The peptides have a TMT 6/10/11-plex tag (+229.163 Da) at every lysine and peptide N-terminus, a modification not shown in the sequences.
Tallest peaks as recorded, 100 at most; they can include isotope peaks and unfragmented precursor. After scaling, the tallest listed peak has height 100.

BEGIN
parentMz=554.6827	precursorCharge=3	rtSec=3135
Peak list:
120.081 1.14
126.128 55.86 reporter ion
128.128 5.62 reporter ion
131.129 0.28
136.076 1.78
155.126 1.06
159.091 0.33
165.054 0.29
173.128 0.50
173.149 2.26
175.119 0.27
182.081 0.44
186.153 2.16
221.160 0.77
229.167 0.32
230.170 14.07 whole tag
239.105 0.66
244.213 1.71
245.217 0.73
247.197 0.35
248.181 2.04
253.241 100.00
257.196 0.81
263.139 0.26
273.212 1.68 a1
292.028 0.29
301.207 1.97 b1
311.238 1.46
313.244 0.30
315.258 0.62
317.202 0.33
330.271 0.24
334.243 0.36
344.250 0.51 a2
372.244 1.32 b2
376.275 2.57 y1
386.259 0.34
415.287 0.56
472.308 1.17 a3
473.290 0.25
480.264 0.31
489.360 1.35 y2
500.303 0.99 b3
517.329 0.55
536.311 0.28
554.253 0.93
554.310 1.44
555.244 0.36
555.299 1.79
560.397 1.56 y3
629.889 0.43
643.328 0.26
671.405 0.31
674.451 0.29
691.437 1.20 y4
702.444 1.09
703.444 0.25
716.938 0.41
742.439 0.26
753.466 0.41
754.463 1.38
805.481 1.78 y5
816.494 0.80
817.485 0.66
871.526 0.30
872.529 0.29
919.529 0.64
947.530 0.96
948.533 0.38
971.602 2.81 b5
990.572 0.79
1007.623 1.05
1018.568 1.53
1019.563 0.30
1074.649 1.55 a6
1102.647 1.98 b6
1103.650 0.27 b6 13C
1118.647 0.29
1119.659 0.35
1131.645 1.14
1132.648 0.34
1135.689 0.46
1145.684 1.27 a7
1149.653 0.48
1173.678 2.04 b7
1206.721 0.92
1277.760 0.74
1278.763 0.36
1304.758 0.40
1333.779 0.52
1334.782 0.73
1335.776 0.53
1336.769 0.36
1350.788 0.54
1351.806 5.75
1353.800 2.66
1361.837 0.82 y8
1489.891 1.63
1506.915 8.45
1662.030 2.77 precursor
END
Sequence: AAQKNMALK
Chance of being right: 90%
Elemental formula: C65[13C]12H135N16[15N]3O18S
Calculated mass: 1661.0267 Da
Precursor error: -0.2 ppm
Cleavages seen: 8 of 8
Protein match: Myosin-9 (MYH9, P35579)
Organism: Homo sapiens
Neutral mass: 1661.026 Da

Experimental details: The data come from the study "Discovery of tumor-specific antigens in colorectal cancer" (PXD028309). The sample was prepared from Homo sapiens. The sample: material: colon tissue (tumor and matched normal adjacent tissue); clinical group: colorectal cancer patient; extract: MHC class I immunoprecipitation (W6/32); tmt channels: normal adjacent tissue (126) and tumor (127N). Protease: trypsin. Instrument for these spectra: Orbitrap Exploris 480.